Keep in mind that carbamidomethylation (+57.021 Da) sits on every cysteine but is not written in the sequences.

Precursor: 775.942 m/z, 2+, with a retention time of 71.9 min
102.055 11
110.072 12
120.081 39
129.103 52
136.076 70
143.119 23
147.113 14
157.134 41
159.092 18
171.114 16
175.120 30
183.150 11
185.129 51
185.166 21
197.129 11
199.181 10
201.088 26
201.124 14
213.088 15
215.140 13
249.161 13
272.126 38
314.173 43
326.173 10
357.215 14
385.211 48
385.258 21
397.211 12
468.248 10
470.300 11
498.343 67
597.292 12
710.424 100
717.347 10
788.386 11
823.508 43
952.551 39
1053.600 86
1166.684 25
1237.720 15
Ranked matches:
1. IAEALTELPDLPIR: very high
Elemental formula: C70H119N17O22
Calculated monoisotopic mass: 1549.8716 Da
Backbone bonds with an ion: 10 of 13
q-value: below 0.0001
Measured neutral mass: 1549.869 Da
Residues the ladder does not order: I1-A2, P9-D10, P12-I13
What each peak is:
102.055 11 imm. E
110.072 12 unassigned
120.081 39 unassigned
129.103 52 unassigned
136.076 70 unassigned
143.119 23 unassigned
147.113 14 unassigned
157.134 41 a2
159.092 18 unassigned
171.114 16 unassigned
175.120 30 y1
183.150 11 unassigned
185.129 51 b2
185.166 21 unassigned
197.129 11 internal LT-H2O
199.181 10 unassigned
201.088 26 internal AE
201.124 14 unassigned
213.088 15 internal PD
215.140 13 internal LT
249.161 13 unassigned
272.126 38 internal AEA
314.173 43 b3
326.173 10 internal LPD
357.215 14 a4
385.211 48 b4
385.258 21 y3
397.211 12 unassigned
468.248 10 unassigned
470.300 11 unassigned
498.343 67 y4
597.292 12 unassigned
710.424 100 y6
717.347 10 unassigned
788.386 11 unassigned
823.508 43 y7
952.551 39 y8
1053.600 86 y9
1166.684 25 y10
1237.720 15 y11

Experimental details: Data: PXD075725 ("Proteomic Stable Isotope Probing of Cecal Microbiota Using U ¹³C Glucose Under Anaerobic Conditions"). The sample: organism: mouse cecal microbiota; treatment: 100% U-13C glucose labelling; medium: deoxygenated M9 medium with 0.3 g/L sodium thioglycolate; setting: anaerobic incubation. Peptides were produced with trypsin as the protease. Instrument: Orbitrap Fusion Lumos, HCD.